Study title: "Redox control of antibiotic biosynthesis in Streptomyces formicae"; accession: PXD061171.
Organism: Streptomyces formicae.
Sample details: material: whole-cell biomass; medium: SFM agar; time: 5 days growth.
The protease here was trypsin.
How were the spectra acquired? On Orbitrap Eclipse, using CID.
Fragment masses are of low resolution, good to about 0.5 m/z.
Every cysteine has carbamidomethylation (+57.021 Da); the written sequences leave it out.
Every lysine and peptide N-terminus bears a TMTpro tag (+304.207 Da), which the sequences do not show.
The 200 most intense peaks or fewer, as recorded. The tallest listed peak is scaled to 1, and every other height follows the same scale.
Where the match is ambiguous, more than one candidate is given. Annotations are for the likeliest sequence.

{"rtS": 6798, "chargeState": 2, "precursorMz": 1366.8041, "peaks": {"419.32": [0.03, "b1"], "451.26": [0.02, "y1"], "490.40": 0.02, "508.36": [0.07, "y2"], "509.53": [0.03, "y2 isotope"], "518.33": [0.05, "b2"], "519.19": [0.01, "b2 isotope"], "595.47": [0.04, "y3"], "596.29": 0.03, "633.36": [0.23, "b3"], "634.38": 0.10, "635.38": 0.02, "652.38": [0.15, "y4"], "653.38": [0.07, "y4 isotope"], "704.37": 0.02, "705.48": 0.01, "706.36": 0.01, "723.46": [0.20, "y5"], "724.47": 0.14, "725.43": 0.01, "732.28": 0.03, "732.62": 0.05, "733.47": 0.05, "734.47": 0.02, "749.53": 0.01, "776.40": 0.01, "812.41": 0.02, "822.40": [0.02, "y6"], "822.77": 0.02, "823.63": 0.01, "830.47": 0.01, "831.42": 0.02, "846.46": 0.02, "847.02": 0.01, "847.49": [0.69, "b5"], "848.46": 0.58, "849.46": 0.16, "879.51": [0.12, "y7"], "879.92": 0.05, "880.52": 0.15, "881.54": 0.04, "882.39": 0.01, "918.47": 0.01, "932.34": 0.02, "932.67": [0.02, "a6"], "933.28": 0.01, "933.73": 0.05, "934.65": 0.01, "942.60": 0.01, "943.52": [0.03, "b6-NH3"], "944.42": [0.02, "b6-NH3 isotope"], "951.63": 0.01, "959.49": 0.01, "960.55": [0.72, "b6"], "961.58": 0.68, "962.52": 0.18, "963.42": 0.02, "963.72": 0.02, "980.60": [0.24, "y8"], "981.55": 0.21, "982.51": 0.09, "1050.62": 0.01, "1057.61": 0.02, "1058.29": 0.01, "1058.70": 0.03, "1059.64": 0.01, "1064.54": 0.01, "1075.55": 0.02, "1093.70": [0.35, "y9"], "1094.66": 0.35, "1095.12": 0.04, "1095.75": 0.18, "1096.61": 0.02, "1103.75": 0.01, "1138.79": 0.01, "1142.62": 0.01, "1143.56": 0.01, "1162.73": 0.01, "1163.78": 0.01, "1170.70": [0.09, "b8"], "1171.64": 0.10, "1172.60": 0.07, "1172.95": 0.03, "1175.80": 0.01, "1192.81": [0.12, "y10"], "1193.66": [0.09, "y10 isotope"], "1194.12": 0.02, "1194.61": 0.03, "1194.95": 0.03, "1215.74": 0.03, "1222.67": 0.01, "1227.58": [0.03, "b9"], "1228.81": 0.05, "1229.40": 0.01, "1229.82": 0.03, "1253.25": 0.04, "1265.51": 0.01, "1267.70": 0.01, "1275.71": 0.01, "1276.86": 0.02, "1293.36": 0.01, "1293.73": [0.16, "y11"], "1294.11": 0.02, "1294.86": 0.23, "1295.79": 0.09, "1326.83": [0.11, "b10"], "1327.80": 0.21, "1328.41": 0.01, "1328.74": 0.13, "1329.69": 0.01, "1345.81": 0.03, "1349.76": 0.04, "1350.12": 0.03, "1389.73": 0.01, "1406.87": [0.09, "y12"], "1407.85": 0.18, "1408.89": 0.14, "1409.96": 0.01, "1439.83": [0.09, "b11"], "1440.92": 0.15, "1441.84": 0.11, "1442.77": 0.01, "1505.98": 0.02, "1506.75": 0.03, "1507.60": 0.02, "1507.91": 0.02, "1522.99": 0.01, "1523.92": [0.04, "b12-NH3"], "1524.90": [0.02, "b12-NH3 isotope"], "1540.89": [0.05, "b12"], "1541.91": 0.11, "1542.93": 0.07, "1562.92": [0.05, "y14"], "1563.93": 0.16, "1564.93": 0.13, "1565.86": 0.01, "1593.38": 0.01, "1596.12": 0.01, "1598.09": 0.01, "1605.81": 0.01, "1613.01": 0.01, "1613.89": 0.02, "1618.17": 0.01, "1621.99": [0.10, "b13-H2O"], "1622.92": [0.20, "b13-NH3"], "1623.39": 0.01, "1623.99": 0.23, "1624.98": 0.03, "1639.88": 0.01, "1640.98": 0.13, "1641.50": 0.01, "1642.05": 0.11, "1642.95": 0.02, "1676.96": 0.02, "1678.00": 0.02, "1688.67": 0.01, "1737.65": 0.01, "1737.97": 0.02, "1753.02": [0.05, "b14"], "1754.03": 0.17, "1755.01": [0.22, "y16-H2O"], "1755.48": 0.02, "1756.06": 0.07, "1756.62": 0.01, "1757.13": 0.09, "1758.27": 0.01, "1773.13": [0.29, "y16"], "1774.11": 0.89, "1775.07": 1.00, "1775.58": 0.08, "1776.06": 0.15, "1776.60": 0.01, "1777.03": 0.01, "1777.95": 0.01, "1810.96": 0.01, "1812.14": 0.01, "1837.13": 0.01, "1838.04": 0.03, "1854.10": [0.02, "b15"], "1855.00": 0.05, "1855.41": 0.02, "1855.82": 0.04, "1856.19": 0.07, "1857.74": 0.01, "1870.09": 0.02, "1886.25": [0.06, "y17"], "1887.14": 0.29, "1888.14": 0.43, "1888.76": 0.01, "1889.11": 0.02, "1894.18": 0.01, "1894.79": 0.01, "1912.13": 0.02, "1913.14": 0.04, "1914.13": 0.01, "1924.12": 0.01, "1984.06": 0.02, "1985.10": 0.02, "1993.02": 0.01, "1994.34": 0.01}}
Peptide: NVDVDIPLGVLTVITGVAGSGK
Confidence: 99%
Mods: only the fixed ones
Chemical formula: C110[13C]14H212N26[15N]4O37
Monoisotopic mass: 2731.5981 Da
Error: -1.6 ppm
Matched intensity: 32%
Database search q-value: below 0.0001
From protein: UvrABC system protein A (KY5_0719c, A0A291Q2M3)
Location: 508-529
Measured neutral mass: 2731.594 Da